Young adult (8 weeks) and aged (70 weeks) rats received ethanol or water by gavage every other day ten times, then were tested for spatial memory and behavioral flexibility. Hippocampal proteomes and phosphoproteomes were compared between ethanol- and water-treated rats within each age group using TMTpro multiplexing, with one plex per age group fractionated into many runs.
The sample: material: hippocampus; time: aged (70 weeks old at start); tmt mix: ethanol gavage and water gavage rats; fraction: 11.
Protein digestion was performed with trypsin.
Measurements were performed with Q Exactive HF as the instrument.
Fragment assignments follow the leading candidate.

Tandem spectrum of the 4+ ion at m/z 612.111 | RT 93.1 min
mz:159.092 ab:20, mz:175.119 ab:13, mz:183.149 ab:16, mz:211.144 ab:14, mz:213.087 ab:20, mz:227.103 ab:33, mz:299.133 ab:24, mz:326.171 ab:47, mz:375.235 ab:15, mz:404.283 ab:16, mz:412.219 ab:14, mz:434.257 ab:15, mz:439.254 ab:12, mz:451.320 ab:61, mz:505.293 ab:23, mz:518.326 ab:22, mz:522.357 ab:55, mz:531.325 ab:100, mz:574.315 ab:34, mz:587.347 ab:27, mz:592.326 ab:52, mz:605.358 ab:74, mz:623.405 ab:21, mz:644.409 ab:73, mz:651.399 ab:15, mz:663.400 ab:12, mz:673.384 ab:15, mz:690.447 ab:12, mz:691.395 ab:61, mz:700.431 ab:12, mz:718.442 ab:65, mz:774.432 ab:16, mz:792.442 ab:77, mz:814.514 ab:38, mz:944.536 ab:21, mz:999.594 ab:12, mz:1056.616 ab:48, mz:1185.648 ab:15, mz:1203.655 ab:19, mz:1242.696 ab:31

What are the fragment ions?
y1 (451.320); y2 (522.357); y3 (651.399); b1 (404.283); b2 (518.326); b3 (605.358); b4 (718.442); b6 (944.536); b3-18 (587.347); b4-18 (700.431); a4 (690.447); int PEV (326.171); int NSLP (412.219); int LPEV (439.254)

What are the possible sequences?
(+304.21)-VNSLPEVLPILNSNEAK(+304.21) [0.99]

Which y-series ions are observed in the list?
y1, y2 and y3.